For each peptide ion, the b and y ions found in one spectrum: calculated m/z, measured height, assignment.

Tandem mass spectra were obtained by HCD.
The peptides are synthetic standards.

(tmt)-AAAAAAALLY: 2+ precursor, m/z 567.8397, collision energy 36
- 840.514,15 <b8>
- 727.430,100 <b7>
- 656.393,63 <b6>
- 585.356,46 <b5>
- 514.319,13 <b4>
- 443.282,4 <b3>
- 372.244,2 <b2>
- 301.207,1 <b1>
- 295.165,5 <y2>
- 182.081,4 <y1>

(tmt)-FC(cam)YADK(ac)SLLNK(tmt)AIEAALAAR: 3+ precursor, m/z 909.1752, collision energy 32
- 1276.203,15 <b19²⁺>
- 1148.624,10 <b16²⁺>
- 1143.534,18 <b7>
- 1077.587,12 <b14²⁺>
- 1056.502,9 <b6>
- 1013.066,9 <b13²⁺>
- 956.524,26 <b12²⁺>
- 920.565,83 <y15²⁺>
- 885.515,37 <y9>
- 835.512,17 <y14²⁺>
- 814.478,28 <y8>
- 791.996,7 <y13²⁺>
- 771.370,17 <b4>
- 735.454,22 <y12²⁺>
- 701.394,28 <y7>
- 700.333,12 <b3>
- 678.912,32 <y11²⁺>
- 621.890,11 <y10²⁺>
- 572.352,61 <y6>
- 572.271,9 <b7²⁺>
- 537.269,35 <b2>
- 528.755,11 <b6²⁺>
- 501.314,12 <y5>
- 430.277,23 <y4>
- 377.239,67 <b1>
- 317.193,24 <y3>
- 246.156,11 <y2>
- 175.119,100 <y1>

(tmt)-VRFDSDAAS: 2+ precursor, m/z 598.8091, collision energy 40
- 1020.531,3 <b7>
- 949.494,13 <b6>
- 747.435,2 <b4>
- 546.288,7 <b8²⁺>
- 510.769,17 <b7²⁺>
- 485.340,1 <b2>
- 475.251,100 <b6²⁺>
- 417.737,3 <b5²⁺>
- 374.221,33 <b4²⁺>
- 329.239,2 <b1>
- 177.087,6 <y2>
- 106.050,6 <y1>

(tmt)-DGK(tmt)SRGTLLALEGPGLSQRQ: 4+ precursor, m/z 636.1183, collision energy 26
- 971.490,8 <y9>
- 956.057,5 <b15²⁺>
- 879.020,35 <b13²⁺>
- 850.509,36 <b12²⁺>
- 842.448,25 <y8>
- 799.132,1 <b19³⁺>
- 785.988,19 <b11²⁺>
- 785.426,26 <y7>
- 733.092,1 <y19³⁺>
- 729.446,20 <b10²⁺>
- 704.412,4 <b17³⁺>
- 693.927,5 <b9²⁺>
- 688.374,17 <y6>
- 675.402,13 <b16³⁺>
- 637.707,29 <b15³⁺>
- 637.385,4 <b8²⁺>
- 631.352,14 <y5>
- 618.700,4 <b14³⁺>
- 586.349,99 <b13³⁺>
- 567.342,100 <b12³⁺>
- 542.791,3 <y10²⁺>
- 524.328,48 <b11³⁺>
- 518.268,37 <y4>
- 486.633,17 <b10³⁺>
- 486.249,5 <y9²⁺>
- 462.954,3 <b9³⁺>
- 431.236,6 <y3>
- 421.728,49 <y8²⁺>
- 393.217,76 <y7²⁺>
- 345.197,2 <b1>
- 316.180,1 <y5²⁺>
- 303.178,3 <y2>
- 147.076,2 <y1>

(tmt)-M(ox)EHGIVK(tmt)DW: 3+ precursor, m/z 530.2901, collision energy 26
- 946.556,33 <y6>
- 889.534,14 <y5>
- 776.450,100 <y4>
- 700.329,10 <b4>
- 692.887,5 <b8²⁺>
- 677.382,67 <y3>
- 643.307,17 <b3>
- 635.373,7 <b7²⁺>
- 542.311,4 <y7²⁺>
- 506.248,5 <b2>
- 473.782,3 <y6²⁺>
- 456.744,22 <b6²⁺>
- 445.271,2 <y5²⁺>
- 407.210,52 <b5²⁺>
- 388.729,2 <y4²⁺>
- 350.668,72 <b4²⁺>
- 322.157,29 <b3²⁺>
- 320.124,7 <y2>
- 205.097,4 <y1>

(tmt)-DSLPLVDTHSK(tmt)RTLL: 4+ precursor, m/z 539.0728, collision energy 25
- 969.545,4 <b7>
- 854.518,2 <b6>
- 804.985,19 <y12²⁺>
- 756.459,31 <y11²⁺>
- 755.450,29 <b5>
- 699.917,71 <y10²⁺>
- 650.383,80 <y9²⁺>
- 642.366,1 <b4>
- 604.330,2 <b9²⁺>
- 592.869,23 <y8²⁺>
- 545.313,100 <b3>
- 542.345,20 <y7²⁺>
- 536.993,86 <y12³⁺>
- 473.816,10 <y6²⁺>
- 466.947,17 <y10³⁺>
- 433.924,7 <y9³⁺>
- 432.229,16 <b2>
- 395.582,16 <y8³⁺>
- 361.899,3 <y7³⁺>
- 345.197,1 <b1>
- 132.102,2 <y1>

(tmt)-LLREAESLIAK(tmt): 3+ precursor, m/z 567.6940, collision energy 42
- 1325.799,2 <b10>
- 1254.762,4 <b9>
- 1141.678,11 <b8>
- 1089.635,2 <y8>
- 1028.594,8 <b7>
- 960.593,4 <y7>
- 941.562,5 <b6>
- 889.556,3 <y6>
- 812.519,1 <b5>
- 760.513,11 <y5>
- 741.482,1 <b4>
- 679.914,4 <y10²⁺>
- 673.481,10 <y4>
- 663.403,5 <b10²⁺>
- 627.885,12 <b9²⁺>
- 623.372,1 <y9²⁺>
- 612.439,1 <b3>
- 571.343,26 <b8²⁺>
- 560.397,44 <y3>
- 514.801,30 <b7²⁺>
- 471.285,20 <b6²⁺>
- 456.338,11 <b2>
- 447.313,100 <y2>
- 406.763,4 <b5²⁺>
- 376.276,42 <y1>
- 371.245,7 <b4²⁺>
- 343.254,12 <b1>
- 306.723,10 <b3²⁺>
- 280.702,1 <y3²⁺>

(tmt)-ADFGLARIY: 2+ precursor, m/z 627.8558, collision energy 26
- 954.504,13 <y8>
- 839.477,100 <y7>
- 804.445,11 <b6>
- 733.408,26 <b5>
- 692.409,6 <y6>
- 563.303,5 <b3>
- 537.319,35 <b8²⁺>
- 522.303,4 <y4>
- 480.777,59 <b7²⁺>
- 416.234,75 <b2>
- 301.207,7 <b1>
- 295.165,6 <y2>
- 182.081,3 <y1>

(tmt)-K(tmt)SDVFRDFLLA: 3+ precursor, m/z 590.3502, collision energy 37
- 1182.615,6 <y10>
- 1095.583,4 <y9>
- 980.556,24 <y8>
- 881.488,5 <y7>
- 840.498,4 <b10²⁺>
- 789.487,4 <b3>
- 783.956,30 <b9²⁺>
- 734.420,3 <y6>
- 727.414,24 <b8²⁺>
- 653.880,25 <b7²⁺>
- 596.366,4 <b6²⁺>
- 518.316,18 <b5²⁺>
- 444.781,18 <b4²⁺>
- 395.247,100 <b3²⁺>
- 337.734,5 <b2²⁺>
- 294.218,9 <b1²⁺>
- 203.139,22 <y2>